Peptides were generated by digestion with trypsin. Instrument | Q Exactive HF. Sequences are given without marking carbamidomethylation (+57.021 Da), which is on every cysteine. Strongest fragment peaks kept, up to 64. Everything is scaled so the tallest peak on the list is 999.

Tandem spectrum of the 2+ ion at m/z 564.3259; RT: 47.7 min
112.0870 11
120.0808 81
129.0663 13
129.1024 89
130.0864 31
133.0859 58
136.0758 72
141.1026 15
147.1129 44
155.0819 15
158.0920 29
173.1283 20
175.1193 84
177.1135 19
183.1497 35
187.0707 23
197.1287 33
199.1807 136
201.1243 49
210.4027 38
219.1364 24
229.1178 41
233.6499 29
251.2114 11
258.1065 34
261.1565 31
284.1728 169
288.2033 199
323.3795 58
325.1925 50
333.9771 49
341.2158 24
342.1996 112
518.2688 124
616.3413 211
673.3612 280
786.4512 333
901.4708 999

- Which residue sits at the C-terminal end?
  R, that is, arginine.

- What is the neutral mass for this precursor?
  The neutral mass is 1126.637 Da, from (m/z − 1.00728) × 2.

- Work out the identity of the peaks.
  175.1193,y1
288.2033,y2
616.3413,y6
673.3612,y7
786.4512,y8
901.4708,y9
342.1996,b3
158.0920,y1-NH3
199.1807,a2
129.0663,internal GA
187.0707,internal AD
201.1243,internal ID-CO
229.1178,internal ID
258.1065,internal AAD
112.0870,immonium R-NH3

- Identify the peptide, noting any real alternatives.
  LIDLGAAADLR
Match probability: 0.99

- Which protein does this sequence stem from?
  Serine/threonine-protein kinase stt7, chloroplastic (STT7, Q84V18), residues 319 to 329 (not unique: other genes encoding it, 1).

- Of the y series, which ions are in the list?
  y1, y2, y6, y7, y8 and y9.